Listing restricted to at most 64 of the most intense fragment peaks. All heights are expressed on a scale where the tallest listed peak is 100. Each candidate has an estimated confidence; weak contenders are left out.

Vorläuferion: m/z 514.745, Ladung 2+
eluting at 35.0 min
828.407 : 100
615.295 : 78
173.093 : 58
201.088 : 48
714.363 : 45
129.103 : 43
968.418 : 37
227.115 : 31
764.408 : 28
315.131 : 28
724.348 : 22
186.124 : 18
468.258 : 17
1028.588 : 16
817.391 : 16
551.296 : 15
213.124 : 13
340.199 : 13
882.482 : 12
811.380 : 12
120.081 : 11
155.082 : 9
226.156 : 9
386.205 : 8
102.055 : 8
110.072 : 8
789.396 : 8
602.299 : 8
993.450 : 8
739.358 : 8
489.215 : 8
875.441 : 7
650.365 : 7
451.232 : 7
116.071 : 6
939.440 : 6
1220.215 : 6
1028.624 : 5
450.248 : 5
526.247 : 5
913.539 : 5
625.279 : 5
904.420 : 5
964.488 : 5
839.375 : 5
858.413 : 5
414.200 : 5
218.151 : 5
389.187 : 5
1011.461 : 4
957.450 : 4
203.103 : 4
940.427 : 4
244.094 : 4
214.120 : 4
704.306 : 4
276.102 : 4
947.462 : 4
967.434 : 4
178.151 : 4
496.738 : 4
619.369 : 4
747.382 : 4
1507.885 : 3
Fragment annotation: E immonium (102.06), H immonium (110.07), a_2 (173.09), int NV-28 (186.12), b_2 (201.09), int NV (214.12), y_2 (227.12), int EN (244.09), int M[Oxidation]Q (276.10), b_3 (315.13), y_3 (340.20), a_4 (386.21), int M[Oxidation]QI (389.19), b_4 (414.20), y_4-18 (450.25), y_4-17 (451.23), y_4 (468.26), int NVM[Oxidation]Q (489.22), int M[Oxidation]QIH (526.25), y_5-64 (551.30), y_5 (615.30), y_6-64 (650.37), y_6 (714.36), y_7-64 (764.41), y_7-17 (811.38), y_7 (828.41), b_8-64 (875.44), b_8 (939.44), y_8-17 (940.43), y_8 (957.45)
Best candidate: AENVM[Oxidation]QIHA
Match confidence: 99%
Monoisotopic mass: 1027.4757 Da | Matched intensity: 66% | Bond coverage: 8 of 8 | From protein: E3 ubiquitin-protein ligase HECTD1 (HECTD1, Q9ULT8) | Organism: Homo sapiens

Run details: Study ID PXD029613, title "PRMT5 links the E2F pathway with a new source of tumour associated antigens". Source species: Homo sapiens. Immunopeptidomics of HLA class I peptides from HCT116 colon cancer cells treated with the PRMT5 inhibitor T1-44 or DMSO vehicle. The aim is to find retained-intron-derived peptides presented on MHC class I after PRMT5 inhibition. Sample details: strain: HCT116; material: colon cancer cells. Enzyme: none (no digestion step). Mass spectrometer used: Orbitrap Fusion Lumos.